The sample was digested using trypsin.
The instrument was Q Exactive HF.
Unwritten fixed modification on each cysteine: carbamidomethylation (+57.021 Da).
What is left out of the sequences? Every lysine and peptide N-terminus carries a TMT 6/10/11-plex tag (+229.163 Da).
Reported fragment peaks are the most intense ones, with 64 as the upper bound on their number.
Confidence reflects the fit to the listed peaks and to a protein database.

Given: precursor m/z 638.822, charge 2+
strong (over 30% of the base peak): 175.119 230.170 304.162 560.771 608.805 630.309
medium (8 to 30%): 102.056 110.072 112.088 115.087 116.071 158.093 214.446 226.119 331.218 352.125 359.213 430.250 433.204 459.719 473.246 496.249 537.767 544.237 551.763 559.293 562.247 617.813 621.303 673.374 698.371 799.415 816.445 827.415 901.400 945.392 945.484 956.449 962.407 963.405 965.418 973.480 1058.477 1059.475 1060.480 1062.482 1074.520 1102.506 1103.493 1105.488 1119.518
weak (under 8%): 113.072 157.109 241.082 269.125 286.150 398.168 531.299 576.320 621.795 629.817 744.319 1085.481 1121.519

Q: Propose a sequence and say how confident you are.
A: EAEREEER - 99%

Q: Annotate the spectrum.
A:
- 102.056: Imm-E
- 112.088: Imm-R-NH3
- 157.109: y1-H2O
- 158.093: y1-NH3
- 175.119: y1
- 230.170: tag ion
- 286.150: y2-H2O
- 304.162: y2
- 331.218: a1
- 359.213: b1
- 430.250: b2
- 433.204: y3
- 459.719: y7(2+)
- 531.299: a3
- 544.237: y4-H2O
- 551.763: b7(2+)
- 559.293: b3
- 562.247: y4
- 629.817: prec-H2O(2+)
- 630.309: prec-NH3(2+)
- 698.371: b4-NH3
- 827.415: b5-NH3
- 901.400: y7-NH3
- 945.484: a6
- 956.449: b6-NH3
- 973.480: b6